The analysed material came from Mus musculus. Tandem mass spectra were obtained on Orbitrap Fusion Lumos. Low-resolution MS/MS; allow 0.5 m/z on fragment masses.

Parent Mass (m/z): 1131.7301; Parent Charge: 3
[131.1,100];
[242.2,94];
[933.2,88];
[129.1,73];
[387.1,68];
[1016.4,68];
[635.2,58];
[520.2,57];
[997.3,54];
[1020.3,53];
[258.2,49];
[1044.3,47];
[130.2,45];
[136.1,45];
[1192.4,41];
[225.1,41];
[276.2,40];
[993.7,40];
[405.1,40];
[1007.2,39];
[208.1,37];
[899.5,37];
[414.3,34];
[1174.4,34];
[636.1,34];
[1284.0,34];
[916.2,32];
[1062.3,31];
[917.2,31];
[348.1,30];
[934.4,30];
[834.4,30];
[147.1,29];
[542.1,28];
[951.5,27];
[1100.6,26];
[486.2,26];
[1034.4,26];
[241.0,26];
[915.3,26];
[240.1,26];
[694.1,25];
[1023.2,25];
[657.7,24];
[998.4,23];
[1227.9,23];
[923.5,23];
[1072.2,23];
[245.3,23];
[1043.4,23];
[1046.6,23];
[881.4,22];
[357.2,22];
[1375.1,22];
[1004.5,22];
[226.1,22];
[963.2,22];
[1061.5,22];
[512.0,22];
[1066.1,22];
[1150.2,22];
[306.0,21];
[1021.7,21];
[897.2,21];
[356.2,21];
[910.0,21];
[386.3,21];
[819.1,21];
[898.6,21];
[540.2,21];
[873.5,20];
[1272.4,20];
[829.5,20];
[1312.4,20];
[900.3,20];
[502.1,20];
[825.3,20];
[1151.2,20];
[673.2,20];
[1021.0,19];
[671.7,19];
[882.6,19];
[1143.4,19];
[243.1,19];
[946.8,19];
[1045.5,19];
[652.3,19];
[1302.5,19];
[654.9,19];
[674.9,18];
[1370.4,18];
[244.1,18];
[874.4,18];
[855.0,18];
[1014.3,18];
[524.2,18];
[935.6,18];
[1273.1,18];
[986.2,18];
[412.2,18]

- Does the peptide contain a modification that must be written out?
  Yes, this peptide has phosphorylation on S4, phosphorylation on S13 and phosphorylation on S21.

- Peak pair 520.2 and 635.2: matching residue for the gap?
  The residue matching the gap of 115.0 is aspartate (D), residue mass 115.0.

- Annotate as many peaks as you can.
  y1 +K: 147.1
y2 +E: 276.2
y3 +E: 405.1
y4 +D: 520.2
y5 +D: 635.2
y10: 1272.4
b2 +LQ: 242.2
b3 +N: 356.2
y1-H2O: 129.1
y8-H3PO4: 933.2
y8-NH3: 1014.3
y10-H3PO4: 1174.4
y11-H3PO4: 1302.5
y19-H3PO4(2+): 1150.2
b2-NH3: 225.1
b5-H3PO4: 540.2
b8 or b16(2+): 997.3
y8-H3PO4 M+1: 934.4

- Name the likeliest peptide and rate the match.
  1) LQNS(+79.97)DDEDREQGS(+79.97)DEDKLQNS(+79.97)DDDEEK	99%